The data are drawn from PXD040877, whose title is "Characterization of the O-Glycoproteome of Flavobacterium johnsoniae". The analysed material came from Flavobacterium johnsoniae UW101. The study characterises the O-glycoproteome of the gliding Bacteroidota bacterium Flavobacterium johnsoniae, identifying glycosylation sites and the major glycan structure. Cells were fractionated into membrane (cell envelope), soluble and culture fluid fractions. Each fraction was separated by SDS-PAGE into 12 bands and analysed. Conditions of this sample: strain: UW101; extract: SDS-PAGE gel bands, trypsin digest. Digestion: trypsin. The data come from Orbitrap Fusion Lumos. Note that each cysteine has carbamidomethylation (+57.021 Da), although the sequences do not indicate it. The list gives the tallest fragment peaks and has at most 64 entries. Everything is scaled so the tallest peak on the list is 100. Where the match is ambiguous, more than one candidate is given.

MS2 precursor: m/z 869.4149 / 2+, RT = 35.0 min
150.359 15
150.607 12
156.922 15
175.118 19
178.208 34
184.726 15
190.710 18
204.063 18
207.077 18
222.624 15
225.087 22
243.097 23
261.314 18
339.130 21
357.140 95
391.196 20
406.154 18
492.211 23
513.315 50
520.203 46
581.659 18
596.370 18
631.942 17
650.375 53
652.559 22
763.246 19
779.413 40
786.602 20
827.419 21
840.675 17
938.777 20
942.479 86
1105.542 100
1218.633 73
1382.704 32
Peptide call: [Acetyl]-EANYLYYEHGPLAR
Estimated confidence: 85%
PTMs: acetylation on the N-terminus | Elemental formula: C80H112N20O24 | Source protein: YD repeat protein (Fjoh_0606, A5FMC0) | Organism: Flavobacterium johnsoniae | Observed mass: 1736.815 Da | Order not shown by the fragments: E1-A2, G10-A13
Annotation:
150.359 15 unassigned
150.607 12 unassigned
156.922 15 unassigned
175.118 19 y1
178.208 34 unassigned
184.726 15 unassigned
190.710 18 unassigned
204.063 18 unassigned
207.077 18 unassigned
222.624 15 unassigned
225.087 22 b2-H2O
243.097 23 b2
261.314 18 unassigned
339.130 21 b3-H2O
357.140 95 b3
391.196 20 NYL internal
406.154 18 unassigned
492.211 23 a4
513.315 50 y5
520.203 46 b4
581.659 18 unassigned
596.370 18 unassigned
631.942 17 unassigned
650.375 53 y6
652.559 22 unassigned
763.246 19 unassigned
779.413 40 y7
786.602 20 unassigned
827.419 21 unassigned
840.675 17 unassigned
938.777 20 unassigned
942.479 86 y8
1105.542 100 y9
1218.633 73 y10
1382.704 32 unassigned